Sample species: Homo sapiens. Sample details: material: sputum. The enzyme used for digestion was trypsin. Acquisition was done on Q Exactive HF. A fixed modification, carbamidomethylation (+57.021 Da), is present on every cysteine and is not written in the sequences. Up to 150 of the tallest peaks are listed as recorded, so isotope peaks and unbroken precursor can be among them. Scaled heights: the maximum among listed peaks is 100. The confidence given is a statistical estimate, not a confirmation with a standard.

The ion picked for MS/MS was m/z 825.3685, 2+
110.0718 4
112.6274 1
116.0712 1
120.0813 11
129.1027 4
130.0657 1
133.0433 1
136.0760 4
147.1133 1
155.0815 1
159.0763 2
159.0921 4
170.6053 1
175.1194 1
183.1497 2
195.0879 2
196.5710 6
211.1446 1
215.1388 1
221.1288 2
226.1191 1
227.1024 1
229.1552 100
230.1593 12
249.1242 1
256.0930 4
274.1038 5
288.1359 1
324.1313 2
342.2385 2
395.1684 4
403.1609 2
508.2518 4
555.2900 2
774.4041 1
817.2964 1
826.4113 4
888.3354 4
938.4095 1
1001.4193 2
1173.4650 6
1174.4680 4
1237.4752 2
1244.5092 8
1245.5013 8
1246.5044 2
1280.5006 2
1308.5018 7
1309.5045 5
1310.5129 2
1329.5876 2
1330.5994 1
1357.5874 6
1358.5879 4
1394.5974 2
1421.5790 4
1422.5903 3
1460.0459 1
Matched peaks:
y2: 229.16
y3: 342.24
b3: 274.10
b11: 1237.48
b12: 1308.50
b13: 1421.58
y2-H2O: 211.14
b3-H2O: 256.09
b4-H2O: 403.16
b11-CH4SO: 1173.47
b12-CH4SO: 1244.51
b13-CH4SO: 1357.59
a12: 1280.50
internal GH: 195.09
internal TF-CO: 221.13
internal TF: 249.12
internal GHE: 324.13
internal GHEA: 395.17
imm H: 110.07
imm F: 120.08
imm C(cam): 133.04
y2 13C: 230.16
b11-CH4SO 13C: 1174.47
b12 13C: 1309.50
b12 13C2: 1310.51
b13-CH4SO 13C: 1358.59
b13 13C: 1422.59
Peptide candidates:
  GDTFSCM(+15.99)VGHEALPL: 65%